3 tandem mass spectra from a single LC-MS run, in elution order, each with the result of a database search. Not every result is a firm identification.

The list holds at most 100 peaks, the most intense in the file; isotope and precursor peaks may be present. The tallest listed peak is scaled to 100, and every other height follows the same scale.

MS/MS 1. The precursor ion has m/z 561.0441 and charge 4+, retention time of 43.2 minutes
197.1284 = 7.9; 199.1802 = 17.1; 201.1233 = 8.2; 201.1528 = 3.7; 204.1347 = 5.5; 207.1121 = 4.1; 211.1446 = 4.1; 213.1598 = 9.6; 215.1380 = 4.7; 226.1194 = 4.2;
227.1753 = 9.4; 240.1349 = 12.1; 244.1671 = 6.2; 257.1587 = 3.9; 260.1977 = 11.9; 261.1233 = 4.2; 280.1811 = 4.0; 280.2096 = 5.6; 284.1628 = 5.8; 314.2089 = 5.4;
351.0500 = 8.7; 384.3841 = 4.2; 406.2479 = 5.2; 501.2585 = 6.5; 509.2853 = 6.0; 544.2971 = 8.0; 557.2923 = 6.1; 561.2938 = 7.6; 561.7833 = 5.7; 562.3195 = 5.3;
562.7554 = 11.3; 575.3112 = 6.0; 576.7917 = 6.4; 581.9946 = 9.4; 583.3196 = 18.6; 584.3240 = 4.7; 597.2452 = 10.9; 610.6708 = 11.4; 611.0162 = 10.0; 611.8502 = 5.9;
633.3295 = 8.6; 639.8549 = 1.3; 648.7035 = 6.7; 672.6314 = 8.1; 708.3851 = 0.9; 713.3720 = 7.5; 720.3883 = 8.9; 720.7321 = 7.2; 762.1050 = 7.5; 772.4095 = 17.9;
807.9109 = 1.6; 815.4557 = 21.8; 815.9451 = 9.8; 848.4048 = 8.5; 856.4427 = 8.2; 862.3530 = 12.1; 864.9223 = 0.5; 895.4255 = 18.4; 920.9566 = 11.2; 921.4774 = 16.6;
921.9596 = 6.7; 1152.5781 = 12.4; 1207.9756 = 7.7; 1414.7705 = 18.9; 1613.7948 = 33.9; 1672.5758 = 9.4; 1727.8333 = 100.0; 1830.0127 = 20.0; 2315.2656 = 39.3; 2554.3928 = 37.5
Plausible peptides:
1) LVSTINANYIEKYEE[+57.0215]NRK | 0.15
2) LVSTINANYIEKYE[+57.0215]ENRK | 0.15
3) LVSTINANYIEKYEENRK[+57.0215] | 0.05
The peaks do not settle the modification site.
Annotated peaks (top candidate):
895.4255,y6
1152.5781,y8
576.7917,y8++
633.3295,y9++
1613.7948,y12
1727.8333,y13
920.9566,y14++
213.1598,b2

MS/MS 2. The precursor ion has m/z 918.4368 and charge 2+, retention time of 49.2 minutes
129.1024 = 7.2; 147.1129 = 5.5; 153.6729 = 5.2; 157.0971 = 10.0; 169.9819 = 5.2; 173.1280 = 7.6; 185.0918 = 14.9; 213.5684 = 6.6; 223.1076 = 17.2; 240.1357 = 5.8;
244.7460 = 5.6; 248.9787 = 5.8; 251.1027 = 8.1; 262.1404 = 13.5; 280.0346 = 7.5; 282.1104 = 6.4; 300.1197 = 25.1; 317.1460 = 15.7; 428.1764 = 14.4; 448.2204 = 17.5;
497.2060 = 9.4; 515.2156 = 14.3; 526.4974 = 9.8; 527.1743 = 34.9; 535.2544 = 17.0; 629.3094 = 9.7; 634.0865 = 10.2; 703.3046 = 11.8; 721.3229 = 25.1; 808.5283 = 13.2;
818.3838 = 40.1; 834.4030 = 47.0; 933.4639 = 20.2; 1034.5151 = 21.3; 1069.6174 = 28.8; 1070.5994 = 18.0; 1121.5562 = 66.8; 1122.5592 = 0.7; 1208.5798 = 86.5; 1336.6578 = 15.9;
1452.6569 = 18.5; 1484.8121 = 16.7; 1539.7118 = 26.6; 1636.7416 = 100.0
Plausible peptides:
1) ISPSDQSSTVIS[+27.9949]ASWDK | 0.85
Formula: C78H122N20O31
Calculated mass: 1834.8585 Da
Error: +0.3 ppm
Explained intensity: 56%
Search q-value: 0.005
Annotated peaks:
147.1129,y1
262.1404,y2
448.2204,y3
535.2544,y4
721.3229,y6
834.4030,y7
933.4639,y8
1034.5151,y9
1121.5562,y10
1208.5798,y11
1336.6578,y12
818.3838,y15++
129.1024,y1-H2O
703.3046,y6-H2O
173.1280,a2
157.0971,SP-CO internal
185.0918,SP internal
282.1104,PSD-H2O internal
300.1197,PSD internal
428.1764,PSDQ internal
515.2156,PSDQS internal
1122.5592,y10 iso1

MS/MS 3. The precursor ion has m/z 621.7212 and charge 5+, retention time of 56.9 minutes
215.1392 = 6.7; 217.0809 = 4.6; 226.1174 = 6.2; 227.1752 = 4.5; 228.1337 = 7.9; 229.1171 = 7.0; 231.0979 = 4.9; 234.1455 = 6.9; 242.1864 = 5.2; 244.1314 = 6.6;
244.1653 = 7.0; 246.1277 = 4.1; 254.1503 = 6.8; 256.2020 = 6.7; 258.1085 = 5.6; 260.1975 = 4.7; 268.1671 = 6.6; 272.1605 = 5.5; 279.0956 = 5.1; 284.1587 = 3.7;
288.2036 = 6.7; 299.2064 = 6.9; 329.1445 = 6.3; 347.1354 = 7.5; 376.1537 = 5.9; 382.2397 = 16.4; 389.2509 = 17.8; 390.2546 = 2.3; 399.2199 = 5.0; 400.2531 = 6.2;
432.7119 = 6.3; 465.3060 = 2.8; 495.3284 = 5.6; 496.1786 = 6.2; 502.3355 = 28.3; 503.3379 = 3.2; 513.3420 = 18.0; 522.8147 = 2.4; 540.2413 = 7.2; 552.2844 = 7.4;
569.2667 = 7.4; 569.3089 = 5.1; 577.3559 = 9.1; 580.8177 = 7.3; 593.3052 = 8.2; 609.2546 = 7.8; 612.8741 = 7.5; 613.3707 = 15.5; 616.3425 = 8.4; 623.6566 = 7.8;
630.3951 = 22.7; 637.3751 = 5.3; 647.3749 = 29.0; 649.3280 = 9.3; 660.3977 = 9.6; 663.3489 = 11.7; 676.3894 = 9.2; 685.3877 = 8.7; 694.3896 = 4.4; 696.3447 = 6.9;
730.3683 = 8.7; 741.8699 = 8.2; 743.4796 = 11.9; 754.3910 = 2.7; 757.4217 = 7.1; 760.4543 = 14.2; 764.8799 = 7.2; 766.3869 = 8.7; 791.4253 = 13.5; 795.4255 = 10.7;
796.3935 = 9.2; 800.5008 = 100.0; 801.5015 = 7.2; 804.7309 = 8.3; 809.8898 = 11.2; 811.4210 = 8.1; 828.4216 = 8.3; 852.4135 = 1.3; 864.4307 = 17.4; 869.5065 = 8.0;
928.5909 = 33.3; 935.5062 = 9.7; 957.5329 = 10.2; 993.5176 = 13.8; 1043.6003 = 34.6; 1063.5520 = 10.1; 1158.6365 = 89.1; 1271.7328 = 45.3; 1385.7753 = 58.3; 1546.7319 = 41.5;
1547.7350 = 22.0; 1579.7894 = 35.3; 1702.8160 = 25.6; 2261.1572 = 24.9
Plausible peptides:
1) KVATLYDM[+15.9949]IDHQDATNLDDKGLQLTIR picked at isotope +1 | 0.98
Formula: C133H219N37O46S
Calculated mass: 3102.5656 Da
Explained intensity: 58%
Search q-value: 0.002
Annotated peaks:
288.2036,y2
389.2509,y3
502.3355,y4
630.3951,y5
743.4796,y6
800.5008,y7
928.5909,y8
1043.6003,y9
1158.6365,y10
1271.7328,y11
1385.7753,y12
864.4307,y22+++
299.2064,b3
400.2531,b4
513.3420,b5
676.3894,b6
791.4253,b7
1546.7319,b13
649.3280,b17+++
613.3707,y5-NH3
828.4216,y15-NH3++
382.2397,b4-H2O
495.3284,b5-H2O
215.1392,TL internal
228.1337,NL internal
229.1171,ID internal
244.1314,DK internal
254.1503,VAT-H2O internal
272.1605,VAT internal
279.0956,YD internal
376.1537,DM[+15.9949]I internal
496.1786,DHQD internal
390.2546,y3 iso1
503.3379,y4 iso1
801.5015,y7 iso1
1547.7350,b13 iso1

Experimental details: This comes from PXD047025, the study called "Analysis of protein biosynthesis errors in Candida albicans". organism=Candida albicans. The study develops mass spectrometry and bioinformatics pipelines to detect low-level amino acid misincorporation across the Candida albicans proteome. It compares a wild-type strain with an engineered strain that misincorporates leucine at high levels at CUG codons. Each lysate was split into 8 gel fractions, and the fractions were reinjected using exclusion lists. The sample: strain: T0; genotype: wild type; material: cells; medium: YPD; time: exponential phase (OD 1.0-1.5). Proteins were proteolysed with trypsin. These spectra were measured on Q Exactive.